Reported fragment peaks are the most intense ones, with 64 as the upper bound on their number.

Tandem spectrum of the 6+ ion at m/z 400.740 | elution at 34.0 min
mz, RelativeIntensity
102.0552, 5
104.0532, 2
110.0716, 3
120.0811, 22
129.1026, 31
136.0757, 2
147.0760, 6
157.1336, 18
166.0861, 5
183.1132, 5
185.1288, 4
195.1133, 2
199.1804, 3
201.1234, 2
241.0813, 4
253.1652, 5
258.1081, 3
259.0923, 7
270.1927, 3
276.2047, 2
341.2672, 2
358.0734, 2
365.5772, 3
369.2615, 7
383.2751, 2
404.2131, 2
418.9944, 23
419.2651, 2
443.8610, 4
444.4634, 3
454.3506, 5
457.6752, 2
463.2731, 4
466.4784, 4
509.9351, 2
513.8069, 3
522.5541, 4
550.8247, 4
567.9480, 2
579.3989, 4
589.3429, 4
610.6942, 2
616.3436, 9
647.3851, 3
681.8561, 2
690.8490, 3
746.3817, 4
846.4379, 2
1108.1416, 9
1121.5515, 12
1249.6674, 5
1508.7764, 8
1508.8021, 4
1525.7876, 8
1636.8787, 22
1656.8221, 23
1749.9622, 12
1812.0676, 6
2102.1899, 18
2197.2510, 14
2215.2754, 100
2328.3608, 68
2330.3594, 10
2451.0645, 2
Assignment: ALIRVPLKKMKSIRETMKEQ
Reliability: 0.99
Competing matches: -
Modifications: none | Bond coverage: 12 of 19 | Measured neutral mass: 2398.396 Da | Residues whose order the peaks leave open: R4-V5, S12-M17, K18-E19
Peak labels:
* 102.06 = immonium E
* 104.05 = immonium M
* 147.08 = y_1
* 157.13 = a_2
* 183.11 = int(SI-H2O)
* 185.13 = b_2
* 201.12 = int(SI)
* 258.11 = y_2-H2O
* 259.09 = y_2-NH3
* 270.19 = int(IR)
* 369.26 = int(IRV)
* 383.28 = int(LIR)
* 404.21 = y_3
* 616.34 = y_15 3+
* 681.86 = y_11-H2O 2+
* 690.85 = y_11 2+
* 746.38 = y_12-NH3 2+
* 1108.14 = y_18 2+
* 1121.55 = y_9
* 1249.67 = y_10
* 1508.80 = y_12
* 1636.88 = y_13
* 1749.96 = y_14
* 2102.19 = y_17
* 2197.25 = y_18-H2O
* 2215.28 = y_18
* 2328.36 = y_19

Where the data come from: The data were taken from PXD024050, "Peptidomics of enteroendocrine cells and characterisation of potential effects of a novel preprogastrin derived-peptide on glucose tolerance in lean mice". Sample species: Mus musculus. A protease was not used on the sample before the peptides were measured. Acquisition instrument: Q Exactive.